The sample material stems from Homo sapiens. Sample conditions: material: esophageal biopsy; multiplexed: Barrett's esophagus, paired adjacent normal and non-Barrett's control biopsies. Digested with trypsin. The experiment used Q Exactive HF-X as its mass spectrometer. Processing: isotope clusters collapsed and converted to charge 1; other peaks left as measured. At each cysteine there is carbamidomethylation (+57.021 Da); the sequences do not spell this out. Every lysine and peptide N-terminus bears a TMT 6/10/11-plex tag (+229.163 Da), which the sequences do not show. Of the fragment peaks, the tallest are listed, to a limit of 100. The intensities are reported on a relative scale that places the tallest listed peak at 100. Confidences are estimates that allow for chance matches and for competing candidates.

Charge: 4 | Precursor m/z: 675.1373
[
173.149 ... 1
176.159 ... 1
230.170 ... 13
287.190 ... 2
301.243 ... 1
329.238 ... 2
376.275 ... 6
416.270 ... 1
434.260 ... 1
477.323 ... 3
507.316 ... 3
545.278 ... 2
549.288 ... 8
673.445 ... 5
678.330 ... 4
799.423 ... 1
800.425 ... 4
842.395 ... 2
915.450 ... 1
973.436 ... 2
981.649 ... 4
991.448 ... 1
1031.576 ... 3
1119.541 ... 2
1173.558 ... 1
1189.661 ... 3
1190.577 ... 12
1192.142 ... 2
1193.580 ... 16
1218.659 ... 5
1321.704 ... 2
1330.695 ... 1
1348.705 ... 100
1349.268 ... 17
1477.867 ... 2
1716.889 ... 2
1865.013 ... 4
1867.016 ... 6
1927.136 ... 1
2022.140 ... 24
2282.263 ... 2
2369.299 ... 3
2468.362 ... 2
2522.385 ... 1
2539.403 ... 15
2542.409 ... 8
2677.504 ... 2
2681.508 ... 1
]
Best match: VSPEEAIKCEDKFTK
Posterior probability: 90%
Modified residues: only the fixed ones | Chemical formula: C109[13C]16H205N23[15N]4O35S | Monoisotopic mass: 2696.5230 Da | Matched intensity: 18% | Organism: Homo sapiens | Precursor neutral mass: 2696.520 Da
Fragment assignments:
precursor++	1349.27
whole tag	230.17
y1	376.28
y4	981.65
y14	2369.30
y2	477.32
y13	2282.26
b11	1716.89
b1	329.24
y10	1927.14
b2	416.27
a1	301.24